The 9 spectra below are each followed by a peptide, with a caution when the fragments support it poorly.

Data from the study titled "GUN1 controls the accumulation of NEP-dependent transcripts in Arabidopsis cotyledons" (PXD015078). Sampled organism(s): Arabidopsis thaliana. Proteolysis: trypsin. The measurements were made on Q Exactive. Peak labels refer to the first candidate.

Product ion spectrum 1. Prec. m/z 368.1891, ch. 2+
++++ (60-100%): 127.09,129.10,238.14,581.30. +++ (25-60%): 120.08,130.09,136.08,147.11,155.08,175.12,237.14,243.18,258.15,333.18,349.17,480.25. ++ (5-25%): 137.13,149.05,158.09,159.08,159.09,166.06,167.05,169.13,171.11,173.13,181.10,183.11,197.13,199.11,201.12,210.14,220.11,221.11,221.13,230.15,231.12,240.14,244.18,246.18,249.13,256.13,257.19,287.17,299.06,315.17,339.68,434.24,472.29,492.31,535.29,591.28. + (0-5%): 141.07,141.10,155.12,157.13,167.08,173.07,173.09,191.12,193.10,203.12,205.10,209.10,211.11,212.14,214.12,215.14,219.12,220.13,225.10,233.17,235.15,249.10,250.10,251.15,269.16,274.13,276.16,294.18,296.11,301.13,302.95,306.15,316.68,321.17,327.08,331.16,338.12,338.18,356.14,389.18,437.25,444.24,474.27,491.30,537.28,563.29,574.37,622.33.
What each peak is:
120.08	imm. F
127.09	a2
129.10	y1-H2O
130.09	y1-NH3
147.11	y1
155.08	b2
256.13	b3
258.15	y2-H2O
276.16	y2
306.15	TFG internal
315.17	y3-H2O
331.16	y6-NH3++
333.18	y3
339.68	y6++
480.25	y4
563.29	y5-H2O
581.30	y5
Best hit: GPTFGT[Formyl]K (confidence 90%)
Error: +5.1 ppm | Explained intensity: 42% | Bonds covered: 6 of 6 | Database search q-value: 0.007

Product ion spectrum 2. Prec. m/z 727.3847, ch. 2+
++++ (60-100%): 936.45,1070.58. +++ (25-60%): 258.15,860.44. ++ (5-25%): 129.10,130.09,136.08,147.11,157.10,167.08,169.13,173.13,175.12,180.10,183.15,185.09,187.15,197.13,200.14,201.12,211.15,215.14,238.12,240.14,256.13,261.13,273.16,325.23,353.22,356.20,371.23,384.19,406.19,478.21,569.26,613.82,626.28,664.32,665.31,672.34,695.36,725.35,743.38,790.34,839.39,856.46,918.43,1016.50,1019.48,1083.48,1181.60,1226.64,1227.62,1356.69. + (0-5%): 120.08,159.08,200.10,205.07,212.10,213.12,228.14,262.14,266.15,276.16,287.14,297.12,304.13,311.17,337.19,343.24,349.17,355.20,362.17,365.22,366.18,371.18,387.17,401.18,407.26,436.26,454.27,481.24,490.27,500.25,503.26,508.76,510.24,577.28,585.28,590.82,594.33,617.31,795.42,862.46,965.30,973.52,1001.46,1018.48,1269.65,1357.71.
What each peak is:
129.10	y1-H2O
130.09	y1-NH3
147.11	y1
157.10	a2
167.08	b2-H2O
185.09	b2
228.14	a3
238.12	b3-H2O
256.13	b3
258.15	y2-H2O
276.16	y2
287.14	SAQ internal
356.20	a4
366.18	b4-H2O
384.19	b4
436.26	QPLP internal
478.21	y4
481.24	b5
577.28	y5
590.82	y11-H2O++
594.33	b6
664.32	y6
860.44	y8
973.52	y9
1070.58	y10
1181.60	y11-NH3
1356.69	y13
Best hit: PSAQPLPVSVSDEK (confidence 99%)
Error: +6.1 ppm | Explained intensity: 39% | Bonds covered: 11 of 13 | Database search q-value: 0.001

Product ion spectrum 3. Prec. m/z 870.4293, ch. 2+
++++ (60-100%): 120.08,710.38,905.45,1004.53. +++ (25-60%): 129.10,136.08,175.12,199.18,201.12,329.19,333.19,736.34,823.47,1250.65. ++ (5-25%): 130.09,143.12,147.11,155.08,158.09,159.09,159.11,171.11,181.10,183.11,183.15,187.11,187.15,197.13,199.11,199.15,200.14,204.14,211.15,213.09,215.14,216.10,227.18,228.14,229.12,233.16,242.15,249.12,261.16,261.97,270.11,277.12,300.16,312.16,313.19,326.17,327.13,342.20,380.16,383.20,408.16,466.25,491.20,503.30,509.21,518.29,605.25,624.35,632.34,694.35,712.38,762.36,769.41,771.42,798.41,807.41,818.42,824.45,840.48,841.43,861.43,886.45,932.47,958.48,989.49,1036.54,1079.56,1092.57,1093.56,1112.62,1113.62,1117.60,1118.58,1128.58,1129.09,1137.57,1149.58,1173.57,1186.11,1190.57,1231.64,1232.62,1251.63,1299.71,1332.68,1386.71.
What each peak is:
120.08	imm. F
158.09	y1-NH3
159.09	imm. W
175.12	y1
249.12	a2
277.12	b2
300.16	EAV internal
333.19	y3
380.16	a3
408.16	b3
491.20	b4-H2O
503.30	y5
509.21	b4
605.25	b5-H2O
632.34	y6
736.34	b6
818.42	y7
861.43	prec-H2O++
905.45	y8
1004.53	y9
1117.60	y10
1231.64	y11
1332.68	y12
Best hit: [Formyl]-TFMTNLVSWEAVSAR (confidence 75%) or T[Formyl]FMTNLVSWEAVSAR (confidence 15%)
Too few site-determining ions to place the modification firmly.

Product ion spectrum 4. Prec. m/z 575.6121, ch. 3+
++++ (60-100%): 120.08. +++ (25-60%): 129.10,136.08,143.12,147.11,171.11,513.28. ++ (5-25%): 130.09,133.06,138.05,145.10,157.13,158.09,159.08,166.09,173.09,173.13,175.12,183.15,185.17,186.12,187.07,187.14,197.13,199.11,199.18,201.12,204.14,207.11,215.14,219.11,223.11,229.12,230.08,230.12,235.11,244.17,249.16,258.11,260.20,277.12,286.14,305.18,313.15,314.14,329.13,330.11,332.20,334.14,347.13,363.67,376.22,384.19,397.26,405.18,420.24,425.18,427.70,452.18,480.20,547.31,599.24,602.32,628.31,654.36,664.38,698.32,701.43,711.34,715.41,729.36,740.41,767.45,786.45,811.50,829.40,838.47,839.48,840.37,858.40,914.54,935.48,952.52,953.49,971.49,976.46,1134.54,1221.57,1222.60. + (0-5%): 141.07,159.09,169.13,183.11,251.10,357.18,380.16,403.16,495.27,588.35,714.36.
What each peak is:
120.08	imm. F
129.10	y1-H2O
130.09	y1-NH3
136.08	imm. Y
143.12	a2
147.11	y1
171.11	b2
186.12	y2-H2O
204.14	y2
230.12	ATG internal
258.11	ADA internal
286.14	b3
305.18	y3
334.14	DAF internal
357.18	b4
376.22	y4
405.18	ADAF internal
425.18	TN[Deamidated]HA internal
495.27	y5-H2O
513.28	y5
628.31	y6
711.34	y7-H2O
729.36	y7
840.37	y8-H2O
858.40	y8
953.49	y9-H2O
971.49	y9
1134.54	y10
1221.57	y11
Best hit: VADAFSYLETN[Deamidated]HATGK (confidence 99%)
Error: +5.3 ppm | Explained intensity: 43% | Bonds covered: 14 of 15 | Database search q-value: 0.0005

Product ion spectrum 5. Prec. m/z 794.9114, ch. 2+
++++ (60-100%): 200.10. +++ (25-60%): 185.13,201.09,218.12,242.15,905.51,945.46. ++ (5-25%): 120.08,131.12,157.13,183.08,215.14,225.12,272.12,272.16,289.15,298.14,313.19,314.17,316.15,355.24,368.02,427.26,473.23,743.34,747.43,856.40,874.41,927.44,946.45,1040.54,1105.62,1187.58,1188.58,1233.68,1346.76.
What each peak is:
157.13	a2
185.13	b2
200.10	y2-H2O
201.09	y2-NH3
218.12	y2
272.12	y3-NH3
272.16	b3
289.15	y3
298.14	SVE-H2O internal
313.19	IAQ internal
314.17	EAL internal
316.15	SVE internal
427.26	ALEI internal
856.40	b9-H2O
874.41	b9
927.44	b10-H2O
945.46	b10
1040.54	b11-H2O
1187.58	b12
1188.58	b12 isotope
Best hit: LASASSVEEALEIAQA (confidence 90%)
Error: +5.7 ppm | Explained intensity: 61% | Bonds covered: 7 of 15 | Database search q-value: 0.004

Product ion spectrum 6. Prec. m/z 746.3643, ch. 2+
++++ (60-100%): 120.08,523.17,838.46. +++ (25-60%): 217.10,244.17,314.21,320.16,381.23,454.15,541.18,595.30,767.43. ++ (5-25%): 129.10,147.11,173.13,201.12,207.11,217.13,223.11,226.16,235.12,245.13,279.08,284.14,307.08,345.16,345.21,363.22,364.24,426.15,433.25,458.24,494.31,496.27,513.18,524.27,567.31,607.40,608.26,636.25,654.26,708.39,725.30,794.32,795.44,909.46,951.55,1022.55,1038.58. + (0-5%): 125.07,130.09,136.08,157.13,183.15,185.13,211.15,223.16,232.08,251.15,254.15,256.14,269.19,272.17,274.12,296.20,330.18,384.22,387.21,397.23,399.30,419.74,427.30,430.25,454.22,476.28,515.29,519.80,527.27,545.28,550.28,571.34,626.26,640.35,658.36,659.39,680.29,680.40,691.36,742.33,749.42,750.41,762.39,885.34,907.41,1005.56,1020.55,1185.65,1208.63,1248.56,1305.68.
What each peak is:
120.08	imm. F
129.10	y1-H2O
130.09	y1-NH3
136.08	imm. Y
147.11	y1
157.13	LA-CO internal
173.13	SL-CO internal
185.13	LA internal
201.12	SL internal
223.16	LH-CO internal
226.16	y2-H2O
232.08	AC[Carbamidomethyl] internal
244.17	y2
251.15	LH internal
274.12	C[Carbamidomethyl]L internal
279.08	a2
307.08	b2
345.16	LAC[Carbamidomethyl] internal
363.22	y3-H2O
364.24	LLH internal
381.23	y3
384.22	y6++
387.21	C[Carbamidomethyl]LL internal
419.74	y7++
426.15	a3
454.15	b3
458.24	LAC[Carbamidomethyl]L internal
476.28	y8++
494.31	y4
513.18	a4
519.80	y9++
523.17	b4-H2O
524.27	C[Carbamidomethyl]LLH internal
541.18	b4
607.40	y5
636.25	b5-H2O
654.26	b5
725.30	b6
767.43	y6
838.46	y7
885.34	b7
951.55	y8
1038.58	y9
1185.65	y10
1248.56	b10
Best hit: C[Pyro-carbamidomethyl]YFSLAC[Carbamidomethyl]LLHPK (confidence 75%)

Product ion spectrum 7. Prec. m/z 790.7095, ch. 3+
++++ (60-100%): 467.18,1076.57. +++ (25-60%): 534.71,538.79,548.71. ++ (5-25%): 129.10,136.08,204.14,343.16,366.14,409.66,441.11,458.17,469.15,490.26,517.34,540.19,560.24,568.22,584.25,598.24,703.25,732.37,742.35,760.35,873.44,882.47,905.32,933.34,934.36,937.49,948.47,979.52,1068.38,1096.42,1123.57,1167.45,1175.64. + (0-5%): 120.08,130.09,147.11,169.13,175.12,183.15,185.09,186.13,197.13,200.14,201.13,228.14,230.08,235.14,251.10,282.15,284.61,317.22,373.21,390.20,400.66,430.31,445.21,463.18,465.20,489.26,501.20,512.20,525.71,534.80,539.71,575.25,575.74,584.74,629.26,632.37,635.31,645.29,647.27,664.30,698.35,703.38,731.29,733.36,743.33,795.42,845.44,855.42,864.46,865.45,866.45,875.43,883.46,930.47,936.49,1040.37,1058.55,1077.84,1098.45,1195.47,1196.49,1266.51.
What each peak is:
129.10	y1-H2O
130.09	y1-NH3
136.08	imm. Y
147.11	y1
169.13	VP-CO internal
185.09	PS internal
186.13	y2-H2O
197.13	VP internal
201.13	SL internal
204.14	y2
251.10	YS internal
282.15	PPS internal
284.61	b5++
317.22	y3
400.66	b7-H2O++
409.66	b7++
430.31	y4
458.17	b8-H2O++
463.18	PSYD internal
465.20	VYSD internal
467.18	b8++
469.15	b4
490.26	y9++
517.34	y5
538.79	y10++
539.71	b9-H2O++
548.71	b9++
560.24	PPSYD internal
568.22	b5
598.24	b10++
632.37	y6
647.27	PPSYDS internal
731.29	b6
795.42	y7
864.46	y8-H2O
865.45	y8-NH3
866.45	y8-NH3 isotope
882.47	y8
933.34	b8
979.52	y9
1058.55	y10-H2O
1076.57	y10
1096.42	b9
1175.64	y11
1195.47	b10
Best hit: M[Oxidation]D[Dehydrated]SHVYSDYVVPPSYDSLLGK (confidence 50%) or M[Oxidation]DS[Dehydrated]HVYSDYVVPPSYDSLLGK (confidence 35%)
Too few site-determining ions to place the modification firmly.

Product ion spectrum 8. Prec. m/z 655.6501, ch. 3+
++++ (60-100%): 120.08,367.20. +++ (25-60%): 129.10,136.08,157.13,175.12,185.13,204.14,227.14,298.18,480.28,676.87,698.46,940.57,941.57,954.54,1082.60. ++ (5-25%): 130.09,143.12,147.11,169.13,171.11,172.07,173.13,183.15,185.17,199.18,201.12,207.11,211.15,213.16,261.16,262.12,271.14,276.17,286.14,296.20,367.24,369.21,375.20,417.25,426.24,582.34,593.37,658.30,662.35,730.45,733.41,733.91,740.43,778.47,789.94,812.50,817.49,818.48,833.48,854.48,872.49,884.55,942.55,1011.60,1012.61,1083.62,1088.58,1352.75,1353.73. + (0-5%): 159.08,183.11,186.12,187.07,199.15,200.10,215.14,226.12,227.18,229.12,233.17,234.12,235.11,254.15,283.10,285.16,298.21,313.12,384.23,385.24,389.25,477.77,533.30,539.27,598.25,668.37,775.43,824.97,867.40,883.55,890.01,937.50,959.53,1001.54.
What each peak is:
120.08	imm. F
129.10	y1-H2O
130.09	y1-NH3
136.08	imm. Y
143.12	a2
147.11	y1
171.11	b2
186.12	y2-H2O
204.14	y2
286.14	b3
367.20	y3
375.20	NFL internal
480.28	y4
593.37	y5
598.25	b7-H2O
740.43	y6
854.48	y7
1001.54	y8
1088.58	y9
Best hit: VADAN[Deamidated]GSSSSSFNFLIYGK (confidence 90%)
Error: +6.2 ppm | Explained intensity: 30% | Bonds covered: 11 of 18

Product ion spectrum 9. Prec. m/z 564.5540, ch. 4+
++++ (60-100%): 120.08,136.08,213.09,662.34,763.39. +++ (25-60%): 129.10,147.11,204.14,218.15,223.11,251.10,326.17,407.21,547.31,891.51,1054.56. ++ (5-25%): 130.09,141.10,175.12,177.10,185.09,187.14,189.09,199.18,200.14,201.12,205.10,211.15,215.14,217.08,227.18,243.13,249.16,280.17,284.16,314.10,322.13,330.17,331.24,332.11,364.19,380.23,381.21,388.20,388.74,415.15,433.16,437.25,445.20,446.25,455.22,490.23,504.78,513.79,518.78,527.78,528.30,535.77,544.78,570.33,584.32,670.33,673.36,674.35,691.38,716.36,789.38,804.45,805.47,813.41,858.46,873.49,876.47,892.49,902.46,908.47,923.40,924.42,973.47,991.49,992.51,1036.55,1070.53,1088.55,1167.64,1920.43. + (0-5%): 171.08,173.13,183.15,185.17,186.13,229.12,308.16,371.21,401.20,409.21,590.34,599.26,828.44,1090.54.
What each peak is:
120.08	imm. F
129.10	y1-H2O
130.09	y1-NH3
136.08	imm. Y
147.11	y1
183.15	LP-CO internal
185.09	PD-CO internal
187.14	TL-CO internal
189.09	TD-CO internal
200.14	y2-H2O
201.12	y2-NH3
211.15	LP internal
213.09	PD internal
215.14	TL internal
217.08	TD internal
218.15	y2
223.11	SY-CO internal
229.12	DL internal
243.13	EL internal
251.10	SY internal
314.10	DSE-H2O internal
326.17	LPD internal
330.17	DLT internal
331.24	y3
332.11	DSE internal
364.19	LSY internal
401.20	SELA internal
433.16	TDSE internal
437.25	b7-H2O++
445.20	DLTD internal
446.25	b7++
518.78	b8-H2O++
527.78	b8++
535.77	y10-H2O++
544.78	y10++
547.31	y5
584.32	b9++
590.34	b4
662.34	y6
673.36	b5-H2O
674.35	b5-NH3
691.38	b5
763.39	y7
804.45	b6
858.46	y8-H2O
873.49	b7-H2O
876.47	y8
891.51	b7
973.47	y9-H2O
991.49	y9
1036.55	b8-H2O
1054.56	b8
1070.53	y10-H2O
1088.55	y10
1167.64	b9
Best hit: K[Carbamidomethyl]KFETLSYLPDLTDSELAK (confidence 30%) or [Carbamidomethyl]-KKFETLSYLPDLTDSELAK (confidence 25%) or KK[Carbamidomethyl]FETLSYLPDLTDSELAK (confidence 15%)
Too few site-determining ions to place the modification firmly.